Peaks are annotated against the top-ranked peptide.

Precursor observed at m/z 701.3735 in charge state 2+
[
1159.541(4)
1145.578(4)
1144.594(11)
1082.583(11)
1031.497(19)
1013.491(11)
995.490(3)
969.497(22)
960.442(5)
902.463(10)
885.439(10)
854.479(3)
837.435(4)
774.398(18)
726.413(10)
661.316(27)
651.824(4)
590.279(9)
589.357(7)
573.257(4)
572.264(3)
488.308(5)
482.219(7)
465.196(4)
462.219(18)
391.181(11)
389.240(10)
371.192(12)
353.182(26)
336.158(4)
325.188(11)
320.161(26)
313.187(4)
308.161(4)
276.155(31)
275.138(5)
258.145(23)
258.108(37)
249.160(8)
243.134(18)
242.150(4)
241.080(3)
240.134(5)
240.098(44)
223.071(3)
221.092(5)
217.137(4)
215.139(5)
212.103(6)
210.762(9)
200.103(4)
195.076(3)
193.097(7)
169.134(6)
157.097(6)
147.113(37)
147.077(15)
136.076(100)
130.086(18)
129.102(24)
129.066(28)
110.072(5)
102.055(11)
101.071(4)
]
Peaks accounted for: y1 147.113 | y2 276.155 | y3 389.240 | y4 488.308 | y5 589.357 | y6 726.413 | y7 854.479 | y8 969.497 | y9 1082.583 | b2 157.097 | b3 320.161 | y1-NH3 130.086 | y2-H2O 258.145 | b9-H2O 995.490 | a2 129.102 | internal GY-CO 193.097 | internal LE-CO 215.139 | internal GY 221.092 | internal LE 243.134 | Imm-Q 101.071 | Imm-E 102.055 | Imm-H 110.072 | Imm-Y 136.076
Sequence: VGYLDQHTVLEK (prob. 0.99)
Mods: none | Formula: C63H100N16O20 | Theoretical neutral mass: 1400.7300 Da | Precursor error: +1.8 ppm | Share of listed intensity explained: 48% | Cleavages seen: 10 of 11 | From protein: Uncharacterized ABC transporter ATP-binding protein YfmM (yfmM, O34512) | Protein positions: 68-79 | Organism: Bacillus subtilis | Measured neutral mass: 1400.732 Da | Stretches of unproven order: V1-G2

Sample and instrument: Material from Bacillus subtilis subsp. subtilis str. 168 was analysed. Experimental condition: strain: 168. The proteins were cleaved with trypsin. Acquisition instrument: Q Exactive.